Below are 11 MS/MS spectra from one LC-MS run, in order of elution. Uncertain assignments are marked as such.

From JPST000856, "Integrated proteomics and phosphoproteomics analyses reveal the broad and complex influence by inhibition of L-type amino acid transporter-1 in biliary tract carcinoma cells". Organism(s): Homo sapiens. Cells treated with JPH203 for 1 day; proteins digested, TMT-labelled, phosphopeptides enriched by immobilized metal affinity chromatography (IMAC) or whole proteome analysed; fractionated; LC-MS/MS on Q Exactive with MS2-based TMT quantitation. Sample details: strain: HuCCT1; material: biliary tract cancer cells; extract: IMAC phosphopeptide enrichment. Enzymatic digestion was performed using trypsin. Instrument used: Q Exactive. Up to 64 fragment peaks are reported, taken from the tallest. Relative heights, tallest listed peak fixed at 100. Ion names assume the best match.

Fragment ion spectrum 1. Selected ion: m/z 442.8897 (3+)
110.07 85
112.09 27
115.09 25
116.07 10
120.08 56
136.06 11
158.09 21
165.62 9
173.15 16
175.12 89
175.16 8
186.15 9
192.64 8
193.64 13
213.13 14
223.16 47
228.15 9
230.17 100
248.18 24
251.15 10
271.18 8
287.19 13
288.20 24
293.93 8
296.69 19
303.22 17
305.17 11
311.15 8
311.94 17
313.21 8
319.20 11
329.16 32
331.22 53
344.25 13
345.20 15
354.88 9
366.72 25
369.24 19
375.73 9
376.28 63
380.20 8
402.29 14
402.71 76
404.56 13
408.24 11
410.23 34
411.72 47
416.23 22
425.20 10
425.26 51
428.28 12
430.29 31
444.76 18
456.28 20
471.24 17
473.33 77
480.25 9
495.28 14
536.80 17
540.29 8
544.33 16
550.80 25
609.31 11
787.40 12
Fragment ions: 175.12 y1 +R, 288.20 y2 +I, 425.26 y3 +H, 213.13 y3(2+), 540.29 y4 +D, 193.64 b1(2+) +(tmt)-R, 158.09 y1-NH3, 271.18 y2-NH3, 408.24 y3-NH3, 609.31 y5-H3PO4, 456.28 b2-NH3, 228.15 b2-H2O(2+), 345.20 b4-H3PO4(2+), 402.71 b5-H3PO4(2+), 471.24 b6-H3PO4(2+), 410.23 p-H3PO4(3+), 110.07 Imm-H, 112.09 Imm-R-NH3, 120.08 Imm-F, 230.17 tag ion
Peptide candidates:
1. (tmt)-RSFS(ph)DHIR, probability 0.85
2. (tmt)-RS(ph)FSDHIR, probability 0.10
Chemical formula: C51[13C]4H89N17[15N]O18P; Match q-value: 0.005; Protein: Isoform 6 of Rho GTPase-activating protein 7 (DLC1, Q96QB1-6); Measured neutral mass: 1325.647 Da

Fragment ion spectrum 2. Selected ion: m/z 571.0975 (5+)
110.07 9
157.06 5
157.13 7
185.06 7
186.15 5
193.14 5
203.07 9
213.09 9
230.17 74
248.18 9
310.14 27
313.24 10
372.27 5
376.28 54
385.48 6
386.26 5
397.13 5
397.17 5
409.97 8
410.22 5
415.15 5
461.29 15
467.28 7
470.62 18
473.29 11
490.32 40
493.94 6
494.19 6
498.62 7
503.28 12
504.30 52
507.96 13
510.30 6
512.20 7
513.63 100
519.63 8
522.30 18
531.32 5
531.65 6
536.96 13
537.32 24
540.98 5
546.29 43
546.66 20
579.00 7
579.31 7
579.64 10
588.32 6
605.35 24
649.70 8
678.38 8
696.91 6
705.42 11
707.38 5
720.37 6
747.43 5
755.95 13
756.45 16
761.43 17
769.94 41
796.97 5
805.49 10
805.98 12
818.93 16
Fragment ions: 376.28 y1 +K(tmt), 490.32 y2 +N, 605.35 y3 +D, 720.37 y4 +D, 372.27 b2(2+) +(tmt)-K(tmt)R, 503.28 b8(3+), 818.93 b9(2+) +E, 546.29 b9(3+), 579.31 b10(3+) +V, 473.29 y2-NH3, 588.32 y3-NH3, 705.42 b8-H3PO4(2+), 769.94 b9-H3PO4(2+), 310.14 internal PPD, 397.17 internal PPDS, 415.15 internal PDSD, 512.20 internal PPDSD, 230.17 tag ion, 579.64 b10(3+) 13C
Peptide candidates:
1. (tmt)-K(tmt)RPS(ph)RSQEEVPPDSDDNK(tmt), probability 0.50
2. (tmt)-K(tmt)RPSRS(ph)QEEVPPDSDDNK(tmt), probability 0.45
Protein: Inverted formin-2 (INF2, Q27J81); Measured neutral mass: 2850.451 Da

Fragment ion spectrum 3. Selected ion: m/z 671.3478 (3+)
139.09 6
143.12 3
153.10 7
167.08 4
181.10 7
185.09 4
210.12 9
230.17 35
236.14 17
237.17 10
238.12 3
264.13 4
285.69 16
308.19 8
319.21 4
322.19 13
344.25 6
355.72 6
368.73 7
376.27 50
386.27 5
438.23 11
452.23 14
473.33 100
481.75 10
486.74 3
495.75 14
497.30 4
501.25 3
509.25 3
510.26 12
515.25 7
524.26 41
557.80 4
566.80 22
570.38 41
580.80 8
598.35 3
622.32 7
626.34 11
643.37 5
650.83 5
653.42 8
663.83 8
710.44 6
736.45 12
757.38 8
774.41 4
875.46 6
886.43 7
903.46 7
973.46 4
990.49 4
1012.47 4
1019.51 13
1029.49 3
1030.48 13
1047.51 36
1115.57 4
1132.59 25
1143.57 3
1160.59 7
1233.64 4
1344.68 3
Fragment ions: 376.27 y1 +K(tmt), 473.33 y2 +P, 237.17 y2(2+), 570.38 y3 +P, 285.69 y3(2+), 386.27 b1 +(tmt)-R, 643.37 b3 +QE, 322.19 b3(2+), 774.41 b4 +M, 903.46 b5 +E, 452.23 b5(2+), 990.49 b6 +S, 495.75 b6(2+), 1047.51 b7 +G, 524.26 b7(2+), 1160.59 b8 +I, 580.80 b8(2+), 653.42 y4-H2O, 497.30 b2-NH3, 626.34 b3-NH3, 757.38 b4-NH3, 886.43 b5-NH3, 973.46 b6-NH3, 486.74 b6-H2O(2+), 1029.49 b7-H2O, 1030.48 b7-NH3, 515.25 b7-H2O(2+), 1143.57 b8-NH3, 622.32 b9-H3PO4(2+), 1344.68 b10-H3PO4, 875.46 a5, 1019.51 a7, 1132.59 a8, 230.17 tag ion
Peptide candidates:
1. (tmt)-RQEMESGIT(ph)TPPK(tmt), probability 0.50
2. (tmt)-RQEMESGITT(ph)PPK(tmt), probability 0.45
Protein: Neurofibromin (NF1, P21359); Measured neutral mass: 2011.022 Da

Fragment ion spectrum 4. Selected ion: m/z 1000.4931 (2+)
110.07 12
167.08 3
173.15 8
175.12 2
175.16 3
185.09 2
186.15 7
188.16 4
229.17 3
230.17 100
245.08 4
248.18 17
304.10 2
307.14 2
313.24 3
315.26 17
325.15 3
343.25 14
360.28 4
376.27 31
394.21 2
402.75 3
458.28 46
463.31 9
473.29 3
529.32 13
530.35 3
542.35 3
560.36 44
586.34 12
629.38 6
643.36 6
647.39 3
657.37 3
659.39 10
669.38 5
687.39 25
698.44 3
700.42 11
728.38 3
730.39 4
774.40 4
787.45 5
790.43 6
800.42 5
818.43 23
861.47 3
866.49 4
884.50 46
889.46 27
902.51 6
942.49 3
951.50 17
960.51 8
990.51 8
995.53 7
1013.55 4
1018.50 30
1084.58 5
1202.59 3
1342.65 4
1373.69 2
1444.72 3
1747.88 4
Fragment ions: 376.27 y1 +K(tmt), 463.31 y2 +S, 560.36 y3 +P, 343.25 b1 +(tmt)-I, 458.28 b2 +D, 529.32 b3 +A, 586.34 b4 +G, 687.39 b5 +T, 818.43 b6 +M, 889.46 b7 +A, 1018.50 b8 +E, 1202.59 b10 +PS, 542.35 y3-H2O, 629.38 y4-H3PO4, 700.42 y5-H3PO4, 787.45 y6-H3PO4, 884.50 y7-H3PO4, 1013.55 y8-H3PO4, 1084.58 y9-H3PO4, 1373.69 y12-H3PO4, 1444.72 y13-H3PO4, 669.38 b5-H2O, 800.42 b6-H2O, 1342.65 b12-H3PO4, 315.26 a1, 659.39 a5, 790.43 a6, 861.47 a7, 990.51 a8, 951.50 p-H3PO4(2+), 167.08 internal PS-H2O, 185.09 internal PS, 230.17 tag ion
Peptide candidates:
1. (tmt)-IDAGTMAEPSAS(ph)PSK(tmt), probability 0.95
Chemical formula: C76[13C]8H141N18[15N]2O31PS; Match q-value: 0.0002; Protein: Uncharacterized protein C9orf40 (C9orf40, Q8IXQ3); Measured neutral mass: 1998.972 Da

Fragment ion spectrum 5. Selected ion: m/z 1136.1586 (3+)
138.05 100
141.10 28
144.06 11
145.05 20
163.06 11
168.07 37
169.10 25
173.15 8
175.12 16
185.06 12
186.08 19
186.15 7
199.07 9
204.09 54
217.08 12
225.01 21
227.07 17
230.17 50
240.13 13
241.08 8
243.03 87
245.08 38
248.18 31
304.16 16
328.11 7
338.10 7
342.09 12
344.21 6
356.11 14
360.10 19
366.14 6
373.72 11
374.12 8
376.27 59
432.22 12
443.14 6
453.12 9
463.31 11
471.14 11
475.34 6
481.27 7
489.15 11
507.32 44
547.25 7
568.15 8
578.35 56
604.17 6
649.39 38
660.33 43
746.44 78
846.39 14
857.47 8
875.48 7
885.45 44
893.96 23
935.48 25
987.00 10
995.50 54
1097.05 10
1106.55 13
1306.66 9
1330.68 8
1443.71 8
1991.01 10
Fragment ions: no ion series assigned
Peptide candidates: unidentified
Measured neutral mass: 3405.454 Da

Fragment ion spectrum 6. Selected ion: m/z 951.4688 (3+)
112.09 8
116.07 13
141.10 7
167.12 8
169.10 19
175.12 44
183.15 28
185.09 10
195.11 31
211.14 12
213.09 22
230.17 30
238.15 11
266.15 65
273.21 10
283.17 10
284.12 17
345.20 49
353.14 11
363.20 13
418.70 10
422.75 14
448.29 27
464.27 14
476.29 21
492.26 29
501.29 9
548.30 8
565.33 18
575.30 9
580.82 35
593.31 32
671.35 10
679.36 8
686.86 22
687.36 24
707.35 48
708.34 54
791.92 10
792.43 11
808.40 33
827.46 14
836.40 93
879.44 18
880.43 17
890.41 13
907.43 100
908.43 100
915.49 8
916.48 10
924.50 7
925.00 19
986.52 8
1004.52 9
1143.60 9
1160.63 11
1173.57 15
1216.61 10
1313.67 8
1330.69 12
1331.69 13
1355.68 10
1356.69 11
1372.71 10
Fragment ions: 175.12 y1 +R, 565.33 y4 +PHR, 283.17 y4(2+), 345.20 b1 +(tmt)-D, 492.26 b2 +F, 593.31 b3 +T, 707.35 b4 +N, 836.40 b5 +E, 907.43 b6 +A, 548.30 y4-NH3, 422.75 y7-H3PO4(2+), 1160.63 y11-H3PO4, 580.82 y11-H3PO4(2+), 1372.71 y13-H3PO4, 686.86 y13-H3PO4(2+), 791.92 y15-H3PO4(2+), 924.50 y18-H3PO4(2+), 575.30 b3-H2O, 890.41 b6-NH3, 464.27 a2, 679.36 a4, 808.40 a5, 879.44 a6, 141.10 internal AP-CO, 167.12 internal PP-CO, 169.10 internal AP, 183.15 internal PL-CO, 185.09 internal SP, 195.11 internal PP, 211.14 internal PL, 213.09 internal PD, 266.15 internal APP, 284.12 internal PDA, 363.20 internal PPAP, 476.29 internal PPAPL, 112.09 Imm-R-NH3, 230.17 tag ion, 687.36 y13-H3PO4(2+) 13C, 792.43 y15-H3PO4(2+) 13C, 908.43 b6 13C
Peptide candidates:
1. (tmt)-DFTNEAPPAPLPDASASPLS(ph)PHRR, probability 0.85
2. (tmt)-DFTNEAPPAPLPDASAS(ph)PLSPHRR, probability 0.10
Chemical formula: C119[13C]4H192N34[15N]O41P; Protein: Myosin phosphatase Rho-interacting protein (MPRIP, Q6WCQ1); Measured neutral mass: 2851.385 Da

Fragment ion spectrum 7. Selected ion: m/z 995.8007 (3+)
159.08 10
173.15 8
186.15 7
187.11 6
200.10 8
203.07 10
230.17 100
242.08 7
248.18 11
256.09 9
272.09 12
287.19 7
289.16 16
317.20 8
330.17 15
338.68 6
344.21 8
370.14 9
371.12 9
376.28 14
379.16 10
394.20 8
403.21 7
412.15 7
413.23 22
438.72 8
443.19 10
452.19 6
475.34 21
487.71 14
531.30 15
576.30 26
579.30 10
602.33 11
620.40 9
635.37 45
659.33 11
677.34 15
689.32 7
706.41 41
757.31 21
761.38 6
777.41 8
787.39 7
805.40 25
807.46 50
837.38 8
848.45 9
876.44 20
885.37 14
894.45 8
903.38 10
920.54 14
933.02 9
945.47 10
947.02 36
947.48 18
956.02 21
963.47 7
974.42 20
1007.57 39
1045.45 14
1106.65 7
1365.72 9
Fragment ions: 475.34 y2 +K(tmt)V, 635.37 y3 +C(cam), 706.41 y4 +A, 807.46 y5 +T, 920.54 y6 +L, 1007.57 y7 +S, 1106.65 y8 +V, 1365.72 y11 +GSD, 287.19 b1 +(tmt)-G, 344.21 b2 +G, 903.38 b6, 974.42 b7 +A, 1045.45 b8 +A, 602.33 y9-H2O(2+), 413.23 b3-H3PO4, 576.30 b4-H3PO4, 677.34 b5-H3PO4, 757.31 b5-H2O, 805.40 b6-H3PO4, 885.37 b6-H2O, 876.44 b7-H3PO4, 947.48 b8-H3PO4, 159.08 internal AS, 187.11 internal VS, 200.10 internal QA, 203.07 internal SD, 230.17 tag ion
Peptide candidates:
1. (tmt)-GGS(ph)YTQAASSDSAQGSDVSLTAC(cam)K(tmt)V, probability 0.99
Chemical formula: C114[13C]8H200N31[15N]2O49PS; Protein: HLA class I histocompatibility antigen, A alpha chain (HLA-A, P04439); Measured neutral mass: 2984.380 Da

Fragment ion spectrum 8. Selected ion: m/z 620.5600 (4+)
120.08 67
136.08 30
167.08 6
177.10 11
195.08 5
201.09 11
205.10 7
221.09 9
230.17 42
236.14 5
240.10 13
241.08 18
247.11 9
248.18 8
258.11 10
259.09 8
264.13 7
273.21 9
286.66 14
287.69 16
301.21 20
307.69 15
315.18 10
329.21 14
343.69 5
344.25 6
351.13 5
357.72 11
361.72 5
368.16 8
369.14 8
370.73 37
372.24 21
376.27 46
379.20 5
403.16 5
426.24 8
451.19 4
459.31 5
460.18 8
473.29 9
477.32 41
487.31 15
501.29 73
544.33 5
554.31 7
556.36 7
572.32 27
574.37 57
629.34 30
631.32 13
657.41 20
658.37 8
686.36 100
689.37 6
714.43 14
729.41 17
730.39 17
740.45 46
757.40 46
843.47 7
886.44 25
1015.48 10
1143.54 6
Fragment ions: 376.27 y1 +K(tmt), 477.32 y2 +T, 574.37 y3 +P, 287.69 y3(2+), 301.21 b1 +(tmt)-A, 372.24 b2 +A, 501.29 b3 +E, 572.32 b4 +A, 629.34 b5 +G, 686.36 b6 +G, 757.40 b7 +A, 886.44 b8 +E, 1015.48 b9 +E, 1143.54 b10 +Q, 459.31 y2-H2O, 556.36 y3-H2O, 657.41 y4-H3PO4, 329.21 y4-H3PO4(2+), 554.31 b4-H2O, 273.21 a1, 344.25 a2, 473.29 a3, 544.33 a4, 658.37 a6, 729.41 a7, 177.10 internal GF-CO, 201.09 internal AE, 205.10 internal GF, 221.09 internal YG, 240.10 internal EQ-H2O, 241.08 internal EE-H2O, 258.11 internal EQ, 259.09 internal EE, 368.16 internal YGF, 120.08 Imm-F, 136.08 Imm-Y, 230.17 tag ion
Peptide candidates:
1. (tmt)-AAEAGGAEEQYGFLTT(ph)PTK(tmt), probability 0.98
Chemical formula: C101[13C]8H170N23[15N]2O38P; Protein: Microtubule-associated protein 1B (MAP1B, P46821); Measured neutral mass: 2478.211 Da

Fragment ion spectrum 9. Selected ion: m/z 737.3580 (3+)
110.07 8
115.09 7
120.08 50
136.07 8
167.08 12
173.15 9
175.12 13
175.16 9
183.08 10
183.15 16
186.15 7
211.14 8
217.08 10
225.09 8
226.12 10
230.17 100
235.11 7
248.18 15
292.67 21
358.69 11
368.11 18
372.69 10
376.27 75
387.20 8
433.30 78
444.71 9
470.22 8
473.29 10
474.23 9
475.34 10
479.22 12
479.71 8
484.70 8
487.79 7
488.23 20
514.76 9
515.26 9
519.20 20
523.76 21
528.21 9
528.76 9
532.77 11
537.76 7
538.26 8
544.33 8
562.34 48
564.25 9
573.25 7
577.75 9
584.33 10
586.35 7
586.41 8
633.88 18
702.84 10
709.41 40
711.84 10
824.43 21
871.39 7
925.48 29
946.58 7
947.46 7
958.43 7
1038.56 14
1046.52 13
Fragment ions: 376.27 y1 +K(tmt), 433.30 y2 +G, 562.34 y3 +E, 709.41 y4 +F, 824.43 y5 +D, 925.48 y6 +T, 1038.56 y7 +L, 544.33 y3-H2O, 584.33 b3-H3PO4, 292.67 b3-H3PO4(2+), 372.69 b4-H3PO4(2+), 444.71 b6-H3PO4(2+), 484.70 b6-H2O(2+), 488.23 b7-H3PO4(2+), 528.21 b7-H2O(2+), 537.76 b8-H3PO4(2+), 577.75 b8-H2O(2+), 217.08 internal TD, 120.08 Imm-F, 230.17 tag ion, 538.26 b8-H3PO4(2+) 13C
Peptide candidates:
1. (tmt)-RES(ph)C(cam)GSSVLTDFEGK(tmt), probability 0.98
Chemical formula: C84[13C]8H151N22[15N]2O34PS; Protein: Zinc finger protein 185 (ZNF185, O15231); Measured neutral mass: 2209.052 Da

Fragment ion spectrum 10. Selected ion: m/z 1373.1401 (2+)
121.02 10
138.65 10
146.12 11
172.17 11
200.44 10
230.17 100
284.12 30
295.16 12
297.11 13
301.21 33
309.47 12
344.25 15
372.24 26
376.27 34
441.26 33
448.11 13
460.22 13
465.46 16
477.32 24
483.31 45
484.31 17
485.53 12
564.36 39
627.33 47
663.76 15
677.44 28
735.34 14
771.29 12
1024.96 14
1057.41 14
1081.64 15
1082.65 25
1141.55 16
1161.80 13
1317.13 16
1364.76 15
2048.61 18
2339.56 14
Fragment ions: 376.27 y1 +K(tmt), 477.32 y2 +T, 564.36 y3 +S, 677.44 y4 +L, 1081.64 y8, 1364.76 y11 +PAD, 301.21 b1 +(tmt)-A, 372.24 b2 +A, 441.26 b3-H3PO4, 627.33 b5-H3PO4, 344.25 a2, 284.12 internal PAD, 230.17 tag ion
Peptide candidates:
1. (tmt)-AAS(ph)ADSTTEGT(ph)PADGFTVLSTK(tmt), probability 0.55
2. (tmt)-AAS(ph)ADSTT(ph)EGTPADGFTVLSTK(tmt), probability 0.15
3. (tmt)-AAS(ph)ADS(ph)TTEGTPADGFTVLSTK(tmt), probability 0.10
4. (tmt)-AAS(ph)ADST(ph)TEGTPADGFTVLSTK(tmt), probability 0.10
Protein: Core histone macro-H2A.1 (MACROH2A1, O75367); Measured neutral mass: 2744.266 Da

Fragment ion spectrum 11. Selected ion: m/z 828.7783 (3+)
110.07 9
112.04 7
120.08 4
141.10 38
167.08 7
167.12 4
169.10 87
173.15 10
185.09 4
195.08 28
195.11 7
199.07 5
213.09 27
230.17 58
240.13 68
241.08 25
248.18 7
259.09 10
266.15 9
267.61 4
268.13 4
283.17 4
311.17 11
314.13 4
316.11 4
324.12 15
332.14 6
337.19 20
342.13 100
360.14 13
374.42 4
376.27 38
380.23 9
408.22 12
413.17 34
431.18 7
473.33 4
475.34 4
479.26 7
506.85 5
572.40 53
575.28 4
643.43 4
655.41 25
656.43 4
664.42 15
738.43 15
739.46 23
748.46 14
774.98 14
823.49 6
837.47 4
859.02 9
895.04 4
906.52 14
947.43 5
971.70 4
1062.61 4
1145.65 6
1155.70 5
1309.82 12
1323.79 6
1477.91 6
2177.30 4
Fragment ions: 376.27 y1 +K(tmt), 475.34 y2 +V, 572.40 y3 +P, 259.09 b2 +(ac)-SE, 360.14 b3 +T, 431.18 b4 +A, 506.85 y5-H3PO4(2+), 1309.82 y8-H3PO4, 655.41 y8-H3PO4(2+), 1477.91 y10-H3PO4, 739.46 y10-H3PO4(2+), 774.98 y11-H3PO4(2+), 859.02 y13-H3PO4(2+), 241.08 b2-H2O, 342.13 b3-H2O, 413.17 b4-H2O, 332.14 a3, 240.13 internal APA, 266.15 internal PAP, 311.17 internal APAA, 337.19 internal PAAP, 408.22 internal PAAPA, 479.26 internal PAAPAA, 823.49 internal PAPAEK(tmt), 230.17 tag ion
Peptide candidates:
1. (ac)-SETAPAAPAAPAPAEK(tmt)T(ph)PVK(tmt), probability 0.99
Chemical formula: C102[13C]8H181N24[15N]2O36P; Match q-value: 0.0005; Protein: Histone H1.4 (H1-4, P10412); Measured neutral mass: 2483.313 Da